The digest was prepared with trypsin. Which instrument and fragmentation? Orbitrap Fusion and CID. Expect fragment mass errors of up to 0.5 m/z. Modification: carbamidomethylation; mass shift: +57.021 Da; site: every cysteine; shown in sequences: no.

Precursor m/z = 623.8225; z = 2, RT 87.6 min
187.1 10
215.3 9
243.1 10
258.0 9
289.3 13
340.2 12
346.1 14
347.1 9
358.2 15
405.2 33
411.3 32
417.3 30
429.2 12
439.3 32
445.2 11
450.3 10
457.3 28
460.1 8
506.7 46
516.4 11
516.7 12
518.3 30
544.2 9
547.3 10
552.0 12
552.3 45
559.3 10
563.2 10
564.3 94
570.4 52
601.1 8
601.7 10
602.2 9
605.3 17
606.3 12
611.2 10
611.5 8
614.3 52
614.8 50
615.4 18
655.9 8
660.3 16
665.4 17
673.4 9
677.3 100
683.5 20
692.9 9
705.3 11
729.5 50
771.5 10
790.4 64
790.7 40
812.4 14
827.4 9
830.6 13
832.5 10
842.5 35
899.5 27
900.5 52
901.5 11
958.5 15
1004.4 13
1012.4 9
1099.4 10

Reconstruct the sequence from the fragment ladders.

Precursor m/z = 623.8225, charge = 2+, neutral mass = 1245.630 Da.

y series, reading in from the C-terminus, initial value water plus a proton (19.018):
y2 289.3: +270.3 = a mass that would fit N + R
y3 417.3: +128.0 = K/Q
y4 564.3: +147.0 = tentatively F, or M(+15.99)
y5 677.3: +113.0 = L/I
y6 790.4: +113.1 = L/I
y8 1004.4: +214.0 = a mass that would fit D + V, or L/I + T
Step from the final y ion to the whole peptide (MH+): 242.2 = a mass that would fit E + L/I, or K/Q + N

b series | from N-terminus | start H+ (1.007):
b2 243.1: +242.1 = a mass that would fit E + L/I, or K/Q + N
b3 358.2: +115.1 = D
b4 457.3: +99.1 = V
b5 570.4: +113.1 = L/I
b6 683.5: +113.1 = L/I
b7 830.6: +147.1 = tentatively F, or M(+15.99)
b8 958.5: +127.9 = K/Q
Last b ion to whole peptide (MH+, less water): 270.1 = a mass that would fit N + R

From these steps alone: {242.1}DVLL{147.1}(K/Q){270.3}. Each L may be isoleucine.

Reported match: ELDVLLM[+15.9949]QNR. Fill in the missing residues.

Gap 242.1 -> EL (242.127)
Gap 147.1 -> M[+15.9949] (147.035)
Gap 270.3 -> NR (270.144)
Its calculated mass is 1245.639 Da, and the precursor gives 1245.630.

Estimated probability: 99%
Fragment matches:
a2: 215.3
b2: 243.1
y2: 289.3
b3-H2O: 340.2
b3: 358.2
y3: 417.3
a4: 429.2
b4-H2O: 439.3
b4: 457.3
y4-NH3: 547.3
b5-H2O: 552.3
y4: 564.3
b5: 570.4
parent-H2O++: 614.8
y5-NH3: 660.3
b6-H2O: 665.4
y5: 677.3
b6: 683.5
y6: 790.4
b7-H2O: 812.4
b7: 830.6
b8: 958.5
y8: 1004.4